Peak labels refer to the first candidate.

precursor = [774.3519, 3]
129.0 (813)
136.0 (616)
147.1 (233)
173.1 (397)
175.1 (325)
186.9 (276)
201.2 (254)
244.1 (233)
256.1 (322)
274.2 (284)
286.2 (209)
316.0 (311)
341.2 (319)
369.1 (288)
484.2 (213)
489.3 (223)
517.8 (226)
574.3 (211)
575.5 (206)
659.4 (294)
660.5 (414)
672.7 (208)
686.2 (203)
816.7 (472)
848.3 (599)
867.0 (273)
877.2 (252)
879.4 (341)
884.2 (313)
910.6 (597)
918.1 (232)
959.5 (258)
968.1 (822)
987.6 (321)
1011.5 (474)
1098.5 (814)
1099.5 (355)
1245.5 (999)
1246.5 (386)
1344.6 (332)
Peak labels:
175.1 → y1
848.3 → y7
1011.5 → y8
1098.5 → y9
1245.5 → y10
1344.6 → y11
672.7 → y11^2
816.7 → y14^2
867.0 → y15^2
910.6 → y16^2
968.1 → y17^2
186.9 → b2
274.2 → b3
286.2 → y2-NH3
256.1 → b3-H2O
369.1 → b4-H2O
484.2 → b5-H2O
489.3 → y4 or b10^2
136.0 → immonium Y
1099.5 → y9 iso1
1246.5 → y10 iso1
Candidate sequences: {"EGSLDSTATDVFSYTEEGEKR": "99%"}
Formula: C97H149N25O41
Intensity explained: 61%

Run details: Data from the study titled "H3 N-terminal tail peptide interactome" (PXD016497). The sample originates from Xenopus laevis. The sample: material: egg extract; extract: biotinylated H3.3 N-terminal tail peptide pull-down, streptavidin beads. Digestion of the proteins employed trypsin. MS2 spectra: HCD, acquired on Orbitrap Fusion. Expect fragment mass errors of up to 0.5 m/z.